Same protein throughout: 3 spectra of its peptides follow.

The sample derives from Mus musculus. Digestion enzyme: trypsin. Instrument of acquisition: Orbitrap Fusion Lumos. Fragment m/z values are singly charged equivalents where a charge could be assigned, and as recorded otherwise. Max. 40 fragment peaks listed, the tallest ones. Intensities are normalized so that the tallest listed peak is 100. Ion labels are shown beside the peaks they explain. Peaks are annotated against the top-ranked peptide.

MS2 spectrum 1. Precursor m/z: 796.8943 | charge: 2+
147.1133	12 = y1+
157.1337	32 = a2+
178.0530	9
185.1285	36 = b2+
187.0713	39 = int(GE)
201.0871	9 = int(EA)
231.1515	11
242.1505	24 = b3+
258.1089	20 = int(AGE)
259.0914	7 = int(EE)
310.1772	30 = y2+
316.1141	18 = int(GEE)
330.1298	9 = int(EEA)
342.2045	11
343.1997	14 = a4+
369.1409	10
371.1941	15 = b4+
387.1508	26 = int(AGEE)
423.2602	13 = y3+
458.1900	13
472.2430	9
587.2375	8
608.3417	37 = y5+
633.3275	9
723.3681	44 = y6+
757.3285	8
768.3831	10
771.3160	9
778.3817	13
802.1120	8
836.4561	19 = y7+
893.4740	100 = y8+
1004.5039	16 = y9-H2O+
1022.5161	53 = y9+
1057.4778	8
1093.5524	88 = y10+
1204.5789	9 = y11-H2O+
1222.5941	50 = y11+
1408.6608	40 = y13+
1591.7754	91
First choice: IAGEEAEGIDGQIYK
Probability correct: 99%
Not ruled out: nothing close

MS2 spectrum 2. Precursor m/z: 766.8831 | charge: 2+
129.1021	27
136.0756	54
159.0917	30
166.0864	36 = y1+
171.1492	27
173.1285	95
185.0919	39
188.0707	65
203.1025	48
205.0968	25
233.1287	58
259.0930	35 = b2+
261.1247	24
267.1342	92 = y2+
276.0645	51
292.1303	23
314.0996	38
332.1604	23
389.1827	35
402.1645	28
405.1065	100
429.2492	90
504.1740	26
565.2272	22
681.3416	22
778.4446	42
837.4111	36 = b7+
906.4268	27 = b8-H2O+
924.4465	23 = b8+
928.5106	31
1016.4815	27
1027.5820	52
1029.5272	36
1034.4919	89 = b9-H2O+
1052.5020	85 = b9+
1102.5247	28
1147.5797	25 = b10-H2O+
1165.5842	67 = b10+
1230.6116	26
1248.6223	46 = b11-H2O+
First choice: EELLSHQSQLTTF
Probability correct: 98%
Not ruled out: nothing close

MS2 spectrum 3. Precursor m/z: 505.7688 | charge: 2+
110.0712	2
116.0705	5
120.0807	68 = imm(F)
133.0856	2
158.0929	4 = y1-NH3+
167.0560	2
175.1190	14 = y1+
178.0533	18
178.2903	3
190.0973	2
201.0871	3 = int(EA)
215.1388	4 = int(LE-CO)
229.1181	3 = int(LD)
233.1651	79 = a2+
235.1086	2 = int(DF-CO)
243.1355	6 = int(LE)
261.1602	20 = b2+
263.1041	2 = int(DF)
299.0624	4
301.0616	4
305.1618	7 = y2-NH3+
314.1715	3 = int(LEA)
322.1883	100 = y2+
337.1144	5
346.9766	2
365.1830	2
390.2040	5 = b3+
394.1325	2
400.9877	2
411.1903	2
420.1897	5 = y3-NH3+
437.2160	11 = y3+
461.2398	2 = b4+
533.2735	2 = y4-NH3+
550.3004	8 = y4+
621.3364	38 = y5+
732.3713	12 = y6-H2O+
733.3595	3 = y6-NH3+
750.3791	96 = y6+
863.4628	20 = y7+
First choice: FLEALDFR
Probability correct: 99%
Not ruled out: nothing close

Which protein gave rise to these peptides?
HEAT repeat-containing protein 1 (Heatr1, G3X9B1).